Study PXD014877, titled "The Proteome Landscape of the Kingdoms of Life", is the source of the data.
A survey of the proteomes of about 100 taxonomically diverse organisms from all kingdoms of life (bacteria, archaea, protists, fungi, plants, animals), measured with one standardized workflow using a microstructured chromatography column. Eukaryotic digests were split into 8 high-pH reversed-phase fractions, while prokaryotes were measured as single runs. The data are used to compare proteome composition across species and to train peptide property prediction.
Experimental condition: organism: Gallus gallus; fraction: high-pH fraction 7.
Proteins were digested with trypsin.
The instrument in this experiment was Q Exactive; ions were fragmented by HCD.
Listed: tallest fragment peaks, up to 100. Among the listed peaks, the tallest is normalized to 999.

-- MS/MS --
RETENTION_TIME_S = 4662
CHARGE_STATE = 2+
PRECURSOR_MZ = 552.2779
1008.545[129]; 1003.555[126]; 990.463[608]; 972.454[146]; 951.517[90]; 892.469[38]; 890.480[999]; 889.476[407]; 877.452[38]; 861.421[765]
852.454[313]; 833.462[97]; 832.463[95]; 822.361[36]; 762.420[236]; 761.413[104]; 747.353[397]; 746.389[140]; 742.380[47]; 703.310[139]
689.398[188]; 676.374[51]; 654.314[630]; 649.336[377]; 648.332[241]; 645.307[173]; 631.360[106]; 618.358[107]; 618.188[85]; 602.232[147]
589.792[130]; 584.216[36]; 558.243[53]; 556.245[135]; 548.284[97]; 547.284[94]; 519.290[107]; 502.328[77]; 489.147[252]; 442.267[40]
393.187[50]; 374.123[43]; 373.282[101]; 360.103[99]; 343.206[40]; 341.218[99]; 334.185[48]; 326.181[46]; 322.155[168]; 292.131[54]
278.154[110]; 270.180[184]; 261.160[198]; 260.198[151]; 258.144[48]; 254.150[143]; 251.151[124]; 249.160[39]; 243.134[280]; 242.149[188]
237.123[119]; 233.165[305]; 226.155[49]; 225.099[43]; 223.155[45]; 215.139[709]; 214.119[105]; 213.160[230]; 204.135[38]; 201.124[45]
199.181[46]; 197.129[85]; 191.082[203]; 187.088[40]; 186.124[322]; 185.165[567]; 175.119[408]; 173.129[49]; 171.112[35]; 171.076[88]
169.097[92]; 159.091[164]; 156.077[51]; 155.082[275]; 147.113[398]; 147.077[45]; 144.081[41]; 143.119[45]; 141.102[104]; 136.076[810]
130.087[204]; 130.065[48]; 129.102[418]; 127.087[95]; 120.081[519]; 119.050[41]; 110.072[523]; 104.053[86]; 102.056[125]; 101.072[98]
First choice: IEDDEELLK
How sure: very high
Mods: none | Calculated mass: 1102.5394 Da | Error: +1.7 ppm | Matched intensity: 26% | Cleavages seen: 8 of 8 | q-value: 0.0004 | Source protein: Inverted formin 2 (INF2, A0A8V0Z7F3) | Residues: 279-287 | Organism: Gallus gallus | Neutral mass: 1102.541 Da | Order taken from the database: none
Identified fragments:
Imm-E	102.056
y1-H2O+	129.102
y1-NH3+	130.087
y1+	147.113
a2+	215.139
b2+	243.134
y2+	260.198
int(EDD)	360.103
y3+	373.282
int(EDDE)	489.147
y4+	502.328
b5-H2O+	584.216
b5+	602.232
y5+	631.360
y6+	746.389
y7+	861.421
y8-H2O+	972.454
y8+	990.463
Likely co-fragmented peptide: VLGAITTAAER (2+, m/z 551.32): y1+ 175.119, b2+ 213.160, b3+ 270.180, b4+ 341.218, y5+ 547.284, y6+ 648.332, y7+ 761.413, y9+ 889.476